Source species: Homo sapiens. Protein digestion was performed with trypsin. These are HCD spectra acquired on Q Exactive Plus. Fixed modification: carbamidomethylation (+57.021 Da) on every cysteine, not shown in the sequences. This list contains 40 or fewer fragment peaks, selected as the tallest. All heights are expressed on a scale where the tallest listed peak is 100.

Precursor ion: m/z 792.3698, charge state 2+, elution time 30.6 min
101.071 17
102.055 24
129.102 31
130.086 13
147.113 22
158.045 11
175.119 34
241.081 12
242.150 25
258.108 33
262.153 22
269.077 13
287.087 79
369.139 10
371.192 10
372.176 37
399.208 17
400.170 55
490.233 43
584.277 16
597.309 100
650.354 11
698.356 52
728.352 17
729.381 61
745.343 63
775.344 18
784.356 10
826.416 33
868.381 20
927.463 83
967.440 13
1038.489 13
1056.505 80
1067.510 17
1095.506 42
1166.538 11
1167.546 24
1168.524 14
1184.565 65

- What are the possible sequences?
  {"(fo)-EEIQETQTPTHSR": 0.90}

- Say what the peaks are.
  - 101.071: Imm-Q
- 102.055: Imm-E
- 158.045: b1
- 175.119: y1
- 242.150: internal IQ
- 258.108: internal QE
- 262.153: y2
- 269.077: b2-18
- 287.087: b2
- 371.192: internal EIQ
- 372.176: a3
- 399.208: y3
- 400.170: b3
- 584.277: y10-17^2
- 597.309: y5
- 698.356: y6
- 826.416: y7
- 927.463: y8
- 1038.489: y9-18
- 1056.505: y9
- 1167.546: y10-17
- 1184.565: y10

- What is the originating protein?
  MKI67 FHA domain-interacting nucleolar phosphoprotein (NIFK, Q9BYG3), residues 272 to 284.

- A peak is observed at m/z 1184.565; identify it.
  The peak at m/z 1184.565 comes from y10, that is, the last 10 residues (QETQTPTHSR), charge 1+.

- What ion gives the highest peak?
  m/z 597.309 represents y5, namely the last 5 residues (PTHSR), charge 1+.